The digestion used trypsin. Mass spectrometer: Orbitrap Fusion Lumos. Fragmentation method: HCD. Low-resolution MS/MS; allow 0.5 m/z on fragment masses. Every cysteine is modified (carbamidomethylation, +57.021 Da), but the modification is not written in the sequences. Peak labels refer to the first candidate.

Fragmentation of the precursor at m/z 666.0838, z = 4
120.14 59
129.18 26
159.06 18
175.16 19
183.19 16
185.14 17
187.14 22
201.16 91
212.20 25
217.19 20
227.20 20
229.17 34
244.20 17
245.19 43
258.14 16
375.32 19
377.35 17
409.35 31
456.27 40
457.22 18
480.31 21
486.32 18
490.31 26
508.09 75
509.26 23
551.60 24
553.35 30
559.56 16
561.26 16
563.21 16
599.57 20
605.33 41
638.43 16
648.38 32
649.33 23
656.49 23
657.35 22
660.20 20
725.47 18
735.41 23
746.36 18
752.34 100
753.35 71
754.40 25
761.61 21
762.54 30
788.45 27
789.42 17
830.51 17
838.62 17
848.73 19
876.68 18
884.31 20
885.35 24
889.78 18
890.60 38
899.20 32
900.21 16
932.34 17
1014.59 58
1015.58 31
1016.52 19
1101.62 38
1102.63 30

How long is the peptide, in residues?
Its length is 22 residues.

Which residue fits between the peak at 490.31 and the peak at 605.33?
The observed gap, 115.02, agrees with the residue mass of aspartate (D), 115.03.

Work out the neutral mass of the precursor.
2660.306 Da; that is (m/z − 1.00728) times 4.

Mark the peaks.
175.16 (y1 +R), 375.32 (y3 +AE), 490.31 (y4 +D), 605.33 (y5 +D), 752.34 (y6 +F), 229.17 (b2 +ID), 486.32 (b4 +KE), 599.57 (b5 +L), 746.36 (b6 +F), 848.73 (b14 2+), 899.20 (b15 2+ +T), 201.16 (a2), 120.14 (imm(F))

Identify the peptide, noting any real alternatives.
IDKELFEQTINHINTIFDDAER
Probability correct: 0.99

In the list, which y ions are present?
y1, y3, y4, y5 and y6.